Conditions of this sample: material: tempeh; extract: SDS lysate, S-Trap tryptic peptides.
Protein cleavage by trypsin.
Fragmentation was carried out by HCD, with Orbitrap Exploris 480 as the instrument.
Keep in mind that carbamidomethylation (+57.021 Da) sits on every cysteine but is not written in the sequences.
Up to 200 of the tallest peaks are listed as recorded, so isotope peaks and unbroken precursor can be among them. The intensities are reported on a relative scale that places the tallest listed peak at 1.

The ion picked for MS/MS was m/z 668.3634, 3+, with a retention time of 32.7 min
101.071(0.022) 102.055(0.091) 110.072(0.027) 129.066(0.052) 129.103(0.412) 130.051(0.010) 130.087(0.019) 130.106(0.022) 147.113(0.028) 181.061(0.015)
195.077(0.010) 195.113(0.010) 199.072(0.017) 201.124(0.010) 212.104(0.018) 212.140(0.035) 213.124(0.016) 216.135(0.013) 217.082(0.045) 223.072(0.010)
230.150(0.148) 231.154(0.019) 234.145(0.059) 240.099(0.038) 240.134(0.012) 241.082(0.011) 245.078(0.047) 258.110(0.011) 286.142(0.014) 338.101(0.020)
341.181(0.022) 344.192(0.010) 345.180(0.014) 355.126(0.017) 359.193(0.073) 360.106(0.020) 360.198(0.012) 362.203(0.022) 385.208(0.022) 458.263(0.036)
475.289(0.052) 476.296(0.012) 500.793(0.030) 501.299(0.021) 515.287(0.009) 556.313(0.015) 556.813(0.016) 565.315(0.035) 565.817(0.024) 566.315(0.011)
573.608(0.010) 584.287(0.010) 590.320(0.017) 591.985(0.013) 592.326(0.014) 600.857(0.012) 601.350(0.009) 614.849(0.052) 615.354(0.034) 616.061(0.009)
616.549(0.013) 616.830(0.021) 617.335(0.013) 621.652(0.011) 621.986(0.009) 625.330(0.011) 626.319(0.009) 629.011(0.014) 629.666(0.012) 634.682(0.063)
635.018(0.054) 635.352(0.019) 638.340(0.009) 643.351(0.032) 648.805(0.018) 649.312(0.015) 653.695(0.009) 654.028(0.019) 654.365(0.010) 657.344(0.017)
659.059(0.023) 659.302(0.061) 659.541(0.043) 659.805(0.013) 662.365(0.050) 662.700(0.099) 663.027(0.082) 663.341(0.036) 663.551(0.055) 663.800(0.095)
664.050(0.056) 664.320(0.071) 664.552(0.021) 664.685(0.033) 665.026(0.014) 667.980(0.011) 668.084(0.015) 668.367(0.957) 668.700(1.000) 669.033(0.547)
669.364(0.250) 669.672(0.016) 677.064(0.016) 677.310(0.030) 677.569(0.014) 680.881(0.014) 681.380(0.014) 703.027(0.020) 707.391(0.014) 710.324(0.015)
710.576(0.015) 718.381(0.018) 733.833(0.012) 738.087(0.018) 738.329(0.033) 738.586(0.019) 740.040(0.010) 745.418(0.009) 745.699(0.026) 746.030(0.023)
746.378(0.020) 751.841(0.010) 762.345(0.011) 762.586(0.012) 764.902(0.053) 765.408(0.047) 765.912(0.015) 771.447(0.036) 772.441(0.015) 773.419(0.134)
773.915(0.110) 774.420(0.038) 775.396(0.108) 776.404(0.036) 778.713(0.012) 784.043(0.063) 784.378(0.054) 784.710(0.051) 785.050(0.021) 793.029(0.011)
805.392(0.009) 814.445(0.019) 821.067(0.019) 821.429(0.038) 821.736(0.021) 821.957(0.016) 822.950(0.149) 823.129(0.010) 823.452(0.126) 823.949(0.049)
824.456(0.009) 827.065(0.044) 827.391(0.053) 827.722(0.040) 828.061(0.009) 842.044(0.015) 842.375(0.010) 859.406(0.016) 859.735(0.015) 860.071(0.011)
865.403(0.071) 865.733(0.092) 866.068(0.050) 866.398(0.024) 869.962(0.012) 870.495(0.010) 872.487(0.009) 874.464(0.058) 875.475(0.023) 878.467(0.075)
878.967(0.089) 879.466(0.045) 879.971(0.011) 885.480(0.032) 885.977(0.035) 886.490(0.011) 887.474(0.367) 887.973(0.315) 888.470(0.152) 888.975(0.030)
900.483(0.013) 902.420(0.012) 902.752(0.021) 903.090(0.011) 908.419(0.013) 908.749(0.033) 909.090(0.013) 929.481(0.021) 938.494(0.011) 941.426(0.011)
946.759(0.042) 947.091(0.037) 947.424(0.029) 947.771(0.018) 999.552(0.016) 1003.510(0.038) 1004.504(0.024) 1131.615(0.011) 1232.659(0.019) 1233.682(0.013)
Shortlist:
  TKEVGQKTKEVGQDIQSK	very high, 99%
Modifications: none
Mass error: -0.6 ppm
Intensity explained: 72%
Cleavages seen: 17 of 17
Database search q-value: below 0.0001
Neutral mass: 2002.068 Da
Order taken from the database: none
Peak identities: [(668.700, "precursor+++ 13C"), (668.367, "precursor+++"), (669.033, "precursor+++ 13C2"), (129.103, "y1-H2O"), (887.474, "y16++"), (887.973, "y16++ 13C"), (669.364, "precursor+++ 13C3"), (888.470, "y16++ 13C2"), (822.950, "y15++"), (230.150, "b2"), (773.419, "y14++"), (823.452, "y15++ 13C"), (773.915, "y14++ 13C"), (775.396, "y7"), (662.700, "precursor-NH3+++"), (102.055, "imm. E"), (878.967, "y16-NH3++"), (878.467, "y16-H2O++"), (359.193, "b3"), (634.682, "y17+++"), (234.145, "y2"), (874.464, "y8"), (635.018, "y17+++ 13C"), (764.902, "b14++"), (475.289, "y4"), (614.849, "b11++"), (662.365, "precursor-H2O+++"), (823.949, "y15++ 13C2"), (765.408, "b14++ 13C"), (879.466, "y16-NH3++ 13C"), (1003.510, "y9"), (774.420, "y14++ 13C2"), (771.447, "b7"), (776.404, "y7 13C"), (458.263, "b4"), (212.140, "b2-H2O"), (565.315, "b10++"), (885.977, "b16++ 13C"), (615.354, "b11++ 13C"), (643.351, "b6"), (885.480, "b16++"), (888.975, "y16++ 13C3"), (500.793, "b9++"), (147.113, "y1"), (565.817, "b10++ 13C"), (1004.504, "y9 13C"), (875.475, "y8 13C"), (341.181, "b3-H2O"), (362.203, "y3"), (101.071, "imm. Q"), (130.106, "y1-H2O 13C"), (616.830, "y11++"), (501.299, "b9++ 13C"), (130.087, "y1-NH3"), (231.154, "b2 13C"), (635.352, "y17+++ 13C2"), (814.445, "y15-NH3++"), (1232.659, "y11"), (718.381, "y6"), (590.320, "y5"), (213.124, "b2-NH3"), (556.813, "b10-H2O++ 13C"), (556.313, "b10-H2O++"), (765.912, "b14++ 13C2"), (680.881, "y12++"), (286.142, "int(EVG)"), (345.180, "y3-NH3"), (707.391, "b13++"), (681.380, "y12++ 13C"), (216.135, "y2-H2O"), (617.335, "y11++ 13C"), (591.985, "y16+++"), (476.296, "y4 13C"), (360.198, "b3 13C"), (1131.615, "y10"), (879.971, "y16-NH3++ 13C2"), (625.330, "b6-H2O"), (566.315, "b10++ 13C2"), (344.192, "y3-H2O"), (872.487, "b8"), (515.287, "b5"), (626.319, "b6-NH3"), (824.456, "y15++ 13C3")]